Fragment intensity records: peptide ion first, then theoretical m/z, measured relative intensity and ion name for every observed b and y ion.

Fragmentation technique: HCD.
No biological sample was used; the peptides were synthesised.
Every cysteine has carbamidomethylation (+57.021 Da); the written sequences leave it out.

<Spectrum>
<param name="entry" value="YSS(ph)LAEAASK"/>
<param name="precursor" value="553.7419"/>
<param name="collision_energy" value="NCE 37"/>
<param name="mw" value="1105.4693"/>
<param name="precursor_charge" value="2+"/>
<x>147.1128 234.1448 251.1026 305.1819 376.2191 418.1010 505.2617 576.2988 689.3828 856.3812 943.4132</x>
<ab>190 470 200 360 560 40 510 1000 210 50 30</ab>
<ann>"y1+" "y2+" "b2+" "y3+" "y4+" "b3+" "y5+" "y6+" "y7+" "y8+" "y9+"</ann>
</Spectrum>

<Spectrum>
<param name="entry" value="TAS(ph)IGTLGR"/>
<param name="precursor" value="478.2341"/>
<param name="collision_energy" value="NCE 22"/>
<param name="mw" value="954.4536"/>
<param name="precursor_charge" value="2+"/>
<x>173.0921 175.1190 232.1404 340.0904 345.2245 392.1917 427.7102 446.2722 503.2936 616.3777 783.3760 854.4131</x>
<ab>450 30 90 80 80 20 40 160 1000 190 600 40</ab>
<ann>"b2+" "y1+" "y2+" "b3+" "y3+" "y7++" "y8++" "y4+" "y5+" "y6+" "y7+" "y8+"</ann>
</Spectrum>

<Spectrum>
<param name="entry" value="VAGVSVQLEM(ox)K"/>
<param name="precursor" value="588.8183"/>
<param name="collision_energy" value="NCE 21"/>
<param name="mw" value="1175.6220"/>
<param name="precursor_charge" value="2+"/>
<x>147.1128 171.1128 228.1343 294.1482 327.2027 414.2347 423.1908 425.7206 475.2548 503.7655 513.3031 536.2748 539.2841 641.3617 664.3334 754.4457 763.4019 850.4339 883.4883 949.5023 1006.5237 1030.5238 1077.5609</x>
<ab>60 430 260 90 490 90 120 40 30 320 80 140 250 60 230 50 180 1000 30 60 470 30 80</ab>
<ann>"y1+" "b2+" "b3+" "y2+" "b4+" "b5+" "y3+" "y7++" "y8++" "y9++" "b6+" "y4+" "y10++" "b7+" "y5+" "b8+" "y6+" "y7+" "b9+" "y8+" "y9+" "b10+" "y10+"</ann>
</Spectrum>

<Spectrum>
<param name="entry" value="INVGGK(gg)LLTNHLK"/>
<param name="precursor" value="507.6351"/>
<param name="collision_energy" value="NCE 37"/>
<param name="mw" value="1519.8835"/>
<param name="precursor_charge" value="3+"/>
<x>147.1128 228.1343 260.1969 327.2027 363.2189 384.2242 397.2558 441.2456 511.2987 540.8298 569.3406 597.8513 612.3464 647.3855 683.3835 704.4070 725.4304 796.4676 838.5145 1080.6523 1137.6738 1194.6953</x>
<ab>330 980 310 80 20 40 380 30 340 240 290 240 910 130 60 20 1000 30 840 80 110 290</ab>
<ann>"y1+" "b2+" "y2+" "b3+" "y6++" "b4+" "y3+" "b5+" "y4+" "y8++" "y9++" "y10++" "y5+" "y11++" "b6+" "y12++" "y6+" "b7+" "y7+" "y8+" "y9+" "y10+"</ann>
</Spectrum>

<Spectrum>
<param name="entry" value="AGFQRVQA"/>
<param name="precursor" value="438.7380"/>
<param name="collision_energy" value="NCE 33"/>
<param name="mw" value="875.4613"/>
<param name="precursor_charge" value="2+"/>
<x>129.0659 218.1135 276.1343 280.6506 317.1819 330.1848 374.7086 404.1928 473.2831 560.2939 601.3416 659.3624 748.4100 787.4210 805.4315</x>
<ab>230 90 110 70 20 60 30 20 350 380 1000 250 440 30 580</ab>
<ann>"b2+" "y2+" "b3+" "b5++" "y3+" "b6++" "y6++" "b4+" "y4+" "b5+" "y5+" "b6+" "y6+" "b7+" "y7+"</ann>
</Spectrum>

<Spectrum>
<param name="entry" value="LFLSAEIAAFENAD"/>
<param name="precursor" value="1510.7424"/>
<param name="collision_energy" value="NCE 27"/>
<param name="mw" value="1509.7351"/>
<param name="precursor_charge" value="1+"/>
<x>595.2358 661.3555 737.3101 774.4396 845.4767 850.3941 916.5139 1063.5823 1192.6249 1306.6677 1377.7048</x>
<ab>170 970 270 680 630 300 1000 520 170 200 650</ab>
<ann>"y5+" "b6+" "y7+" "b7+" "b8+" "y8+" "b9+" "b10+" "b11+" "b12+" "b13+"</ann>
</Spectrum>